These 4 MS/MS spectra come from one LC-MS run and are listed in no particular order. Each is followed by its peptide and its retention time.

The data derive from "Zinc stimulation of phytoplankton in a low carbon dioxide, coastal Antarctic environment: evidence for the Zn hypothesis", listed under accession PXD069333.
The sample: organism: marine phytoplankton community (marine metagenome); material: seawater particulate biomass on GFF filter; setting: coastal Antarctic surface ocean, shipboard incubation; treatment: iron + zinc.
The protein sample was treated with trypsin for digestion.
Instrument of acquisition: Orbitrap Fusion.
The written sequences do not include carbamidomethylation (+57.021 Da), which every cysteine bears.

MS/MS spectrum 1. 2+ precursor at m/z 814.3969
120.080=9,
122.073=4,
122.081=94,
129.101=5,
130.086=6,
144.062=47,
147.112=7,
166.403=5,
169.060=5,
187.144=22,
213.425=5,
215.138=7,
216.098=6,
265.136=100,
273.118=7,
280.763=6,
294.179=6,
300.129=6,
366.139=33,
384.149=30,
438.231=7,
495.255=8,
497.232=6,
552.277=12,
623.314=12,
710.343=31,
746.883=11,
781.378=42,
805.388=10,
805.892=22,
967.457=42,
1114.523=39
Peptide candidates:
1. QGNTLFWASAGGSGFK	high, 99%
Fragment matches: 120.080 is immonium F; 129.101 is y1-H2O; 130.086 is y1-NH3; 147.112 is y1; 169.060 is b2-NH3; 187.144 is int TL-CO; 215.138 is int TL; 216.098 is int NT; 273.118 is int GNT; 294.179 is y2; 300.129 is b3; 384.149 is b4-NH3; 438.231 is y4; 495.255 is y5; 497.232 is b5-NH3; 552.277 is y6; 623.314 is y7; 710.343 is y8; 781.378 is y9; 805.388 is prec-H2O++; 967.457 is y10; 1114.523 is y11
tR = 142.6 min

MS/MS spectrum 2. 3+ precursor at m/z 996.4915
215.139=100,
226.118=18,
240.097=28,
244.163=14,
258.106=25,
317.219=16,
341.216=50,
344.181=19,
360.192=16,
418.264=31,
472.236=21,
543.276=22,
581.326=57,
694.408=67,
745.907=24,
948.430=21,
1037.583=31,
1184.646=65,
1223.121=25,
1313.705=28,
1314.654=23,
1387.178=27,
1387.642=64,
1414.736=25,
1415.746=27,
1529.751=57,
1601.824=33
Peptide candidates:
1. TLEQACNDVLDKADTEFTEILYTAVK	high, 99%
Fragment matches: 215.139 is b2; 240.097 is int EQ-H2O; 258.106 is int EQ; 317.219 is y3; 344.181 is b3; 418.264 is y4; 472.236 is b4; 543.276 is b5; 581.326 is y5; 694.408 is y6; 1037.583 is y9; 1184.646 is y10; 1313.705 is y11; 1387.178 is y24++; 1387.642 is b12; 1414.736 is y12; 1415.746 is y12 M+1; 1529.751 is y13
tR = 207.9 min

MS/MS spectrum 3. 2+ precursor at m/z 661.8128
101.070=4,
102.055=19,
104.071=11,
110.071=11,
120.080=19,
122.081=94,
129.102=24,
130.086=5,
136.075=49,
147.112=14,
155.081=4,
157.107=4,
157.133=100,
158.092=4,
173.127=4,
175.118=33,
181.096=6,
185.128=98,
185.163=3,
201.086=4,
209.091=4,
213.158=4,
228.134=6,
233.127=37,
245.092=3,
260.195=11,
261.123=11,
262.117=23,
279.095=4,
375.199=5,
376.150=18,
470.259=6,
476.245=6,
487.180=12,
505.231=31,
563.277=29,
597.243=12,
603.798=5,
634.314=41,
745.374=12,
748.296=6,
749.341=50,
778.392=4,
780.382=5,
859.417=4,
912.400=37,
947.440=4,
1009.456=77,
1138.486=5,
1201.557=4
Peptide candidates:
1. ALEPYDASTAER	high, 99%
Fragment matches: 102.055 is immonium E; 136.075 is immonium Y; 157.107 is y1-H2O; 157.133 is a2; 158.092 is y1-NH3; 175.118 is y1; 185.128 is b2; 201.086 is int AE; 233.127 is int PY-CO; 261.123 is int PY; 279.095 is int YD; 375.199 is y3; 376.150 is int PYD; 476.245 is y4; 505.231 is y9++; 563.277 is y5; 634.314 is y6; 749.341 is y7; 912.400 is y8; 1009.456 is y9
tR = 57.3 min

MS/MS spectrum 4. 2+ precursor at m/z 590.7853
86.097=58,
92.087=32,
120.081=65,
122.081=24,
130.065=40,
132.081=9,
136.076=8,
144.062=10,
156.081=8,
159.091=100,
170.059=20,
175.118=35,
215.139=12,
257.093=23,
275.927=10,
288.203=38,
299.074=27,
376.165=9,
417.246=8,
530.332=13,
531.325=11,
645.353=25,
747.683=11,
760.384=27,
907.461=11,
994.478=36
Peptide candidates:
1. WSFDDIEIR	high, 99%
Fragment matches: 86.097 is immonium L/I; 120.081 is immonium F; 159.091 is immonium W; 175.118 is y1; 288.203 is y2; 417.246 is y3; 530.332 is y4; 645.353 is y5; 760.384 is y6; 907.461 is y7; 994.478 is y8
tR = 160.4 min